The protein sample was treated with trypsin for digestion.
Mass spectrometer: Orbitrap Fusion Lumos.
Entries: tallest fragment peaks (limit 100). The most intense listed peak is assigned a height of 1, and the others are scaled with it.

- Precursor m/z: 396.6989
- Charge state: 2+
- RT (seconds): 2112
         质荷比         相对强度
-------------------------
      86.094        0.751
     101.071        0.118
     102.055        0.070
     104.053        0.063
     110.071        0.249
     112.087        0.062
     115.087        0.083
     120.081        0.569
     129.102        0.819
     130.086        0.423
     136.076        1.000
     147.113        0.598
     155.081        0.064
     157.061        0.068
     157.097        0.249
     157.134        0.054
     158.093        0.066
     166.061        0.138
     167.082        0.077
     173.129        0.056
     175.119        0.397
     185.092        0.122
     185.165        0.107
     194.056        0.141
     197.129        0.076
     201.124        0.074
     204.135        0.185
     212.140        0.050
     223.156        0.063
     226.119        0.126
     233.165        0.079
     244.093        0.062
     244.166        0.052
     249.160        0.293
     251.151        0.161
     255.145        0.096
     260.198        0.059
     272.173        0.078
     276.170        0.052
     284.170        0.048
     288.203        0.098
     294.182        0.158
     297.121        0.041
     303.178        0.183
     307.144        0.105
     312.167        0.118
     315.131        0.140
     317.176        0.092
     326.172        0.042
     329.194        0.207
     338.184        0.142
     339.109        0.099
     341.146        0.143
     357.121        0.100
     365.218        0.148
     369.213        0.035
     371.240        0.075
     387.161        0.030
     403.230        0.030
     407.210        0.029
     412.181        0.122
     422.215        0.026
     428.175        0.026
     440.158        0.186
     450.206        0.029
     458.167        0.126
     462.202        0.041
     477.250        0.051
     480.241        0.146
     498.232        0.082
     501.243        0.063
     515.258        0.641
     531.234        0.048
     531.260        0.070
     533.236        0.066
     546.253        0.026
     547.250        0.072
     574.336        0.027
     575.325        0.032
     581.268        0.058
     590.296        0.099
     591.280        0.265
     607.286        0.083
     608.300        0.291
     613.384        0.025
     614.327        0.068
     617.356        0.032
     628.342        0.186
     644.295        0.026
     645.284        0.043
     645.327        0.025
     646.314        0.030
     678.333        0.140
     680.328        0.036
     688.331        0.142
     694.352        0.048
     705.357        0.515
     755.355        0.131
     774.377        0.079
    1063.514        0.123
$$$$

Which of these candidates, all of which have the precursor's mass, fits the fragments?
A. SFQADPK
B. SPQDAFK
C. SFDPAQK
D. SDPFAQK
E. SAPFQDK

B, which is SPQDAFK. Ion matches (b and y): 3 for A, 8 for B, 2 for C, 2 for D and 3 for E.

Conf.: 99%
Matched peaks: Q immonium = 101.071, F immonium = 120.081, y_1-H2O+ = 129.102, y_1-NH3+ = 130.086, y_1+ = 147.113, a_2+ = 157.097, b_2-H2O+ = 167.082, b_2+ = 185.092, y_2-H2O+ = 276.170, y_2+ = 294.182, internal QDA = 315.131, internal PQD = 341.146, y_3+ = 365.218, internal PQDA = 412.181, b_4+ = 428.175, internal QDAF = 462.202, y_4+ = 480.241, y_5-H2O+ = 590.296, y_5-NH3+ = 591.280, y_5+ = 608.300, y_6-NH3+ = 688.331, y_6+ = 705.357